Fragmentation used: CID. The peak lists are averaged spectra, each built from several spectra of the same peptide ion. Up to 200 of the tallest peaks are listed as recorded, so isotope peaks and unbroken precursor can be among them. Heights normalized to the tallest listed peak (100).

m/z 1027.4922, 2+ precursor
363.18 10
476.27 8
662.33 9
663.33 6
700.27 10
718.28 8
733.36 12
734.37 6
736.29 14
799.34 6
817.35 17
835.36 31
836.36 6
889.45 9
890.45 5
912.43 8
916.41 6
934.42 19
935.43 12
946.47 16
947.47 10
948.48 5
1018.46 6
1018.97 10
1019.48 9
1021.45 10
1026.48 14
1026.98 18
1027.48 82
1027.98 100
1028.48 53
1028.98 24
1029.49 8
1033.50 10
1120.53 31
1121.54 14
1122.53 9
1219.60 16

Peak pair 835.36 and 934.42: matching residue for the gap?
Taking the difference yields 99.06, in agreement with valine (V), residue mass 99.07.

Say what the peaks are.
363.18: y3 +ESK, 476.27: y4 +L, 662.33: y6 +DA, 733.36: y7 +A, 889.45: y9 +GV, 946.47: y10 +G, 1033.50: y11 +S, 1120.53: y12 +S, 1219.60: y13 +V, 912.43: y19++, 736.29: b7, 835.36: b8 +V, 934.42: b9 +V, 1021.45: b10 +S, 718.28: b7-H2O, 817.35: b8-H2O, 916.41: b9-H2O, 1018.46: precursor-H2O++, 1018.97: precursor-NH3++, 1027.48: precursor++, 663.33: y6 13C, 734.37: y7 13C, 836.36: b8 13C, 890.45: y9 13C, 935.43: b9 13C, 947.47: y10 13C, 948.48: y10 13C2, 1019.48: precursor-NH3++ 13C, 1027.98: precursor++ 13C, 1028.48: precursor++ 13C2, 1028.98: precursor++ 13C3, 1121.54: y12 13C, 1122.53: y12 13C2

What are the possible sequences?
TETTSSEVVSSGGVADALESK
Certainty: 0.99

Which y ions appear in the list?
y3, y4, y6, y7, y9, y10, y11, y12, y13 and y19.